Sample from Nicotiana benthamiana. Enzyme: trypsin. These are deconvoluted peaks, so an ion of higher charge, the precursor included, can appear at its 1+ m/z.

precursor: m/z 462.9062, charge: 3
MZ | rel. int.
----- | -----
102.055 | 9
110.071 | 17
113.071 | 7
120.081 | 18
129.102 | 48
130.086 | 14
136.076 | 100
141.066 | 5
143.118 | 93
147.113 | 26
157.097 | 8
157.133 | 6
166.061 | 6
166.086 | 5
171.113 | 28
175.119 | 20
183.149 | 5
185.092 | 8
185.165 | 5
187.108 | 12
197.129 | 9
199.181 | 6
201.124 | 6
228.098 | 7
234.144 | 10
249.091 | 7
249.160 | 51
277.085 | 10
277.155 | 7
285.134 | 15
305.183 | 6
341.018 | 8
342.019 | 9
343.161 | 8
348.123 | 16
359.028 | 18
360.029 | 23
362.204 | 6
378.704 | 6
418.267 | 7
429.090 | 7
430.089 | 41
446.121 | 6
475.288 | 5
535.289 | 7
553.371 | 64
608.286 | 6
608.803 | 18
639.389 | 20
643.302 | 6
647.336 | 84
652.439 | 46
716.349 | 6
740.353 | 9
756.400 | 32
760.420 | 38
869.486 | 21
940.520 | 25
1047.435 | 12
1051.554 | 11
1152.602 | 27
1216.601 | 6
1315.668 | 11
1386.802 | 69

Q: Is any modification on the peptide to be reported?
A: Yes: oxidation on M3.

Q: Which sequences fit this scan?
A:
1) AVM[+15.9949]EALGSHLTNK	99%

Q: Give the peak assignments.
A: 102.055 -> Imm-E; 110.071 -> Imm-H; 129.102 -> y1-H2O; 130.086 -> y1-NH3; 143.118 -> a2; 147.113 -> y1; 171.113 -> b2; 348.123 -> internal M[+15.9949]EA; 362.204 -> y3; 378.704 -> y7^2; 475.288 -> y4; 535.289 -> y10^2; 608.803 -> y11^2; 756.400 -> y7; 869.486 -> y8; 940.520 -> y9; 1051.554 -> y10-H2O; 1152.602 -> y11-CH4SO; 1216.601 -> y11; 1315.668 -> y12

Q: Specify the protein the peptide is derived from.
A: Serine hydroxymethyltransferase (LOC104242372, A0A1U7XUN3, Nicotiana sylvestris), residues 114 to 126 (shared; other genes: 4).

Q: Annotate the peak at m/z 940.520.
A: Peak at m/z 940.520, assigned y9: the last 9 residues (ALGSHLTNK), charge 1+.

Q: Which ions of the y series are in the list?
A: y1, y3, y4, y7, y8, y9, y10, y11 and y12.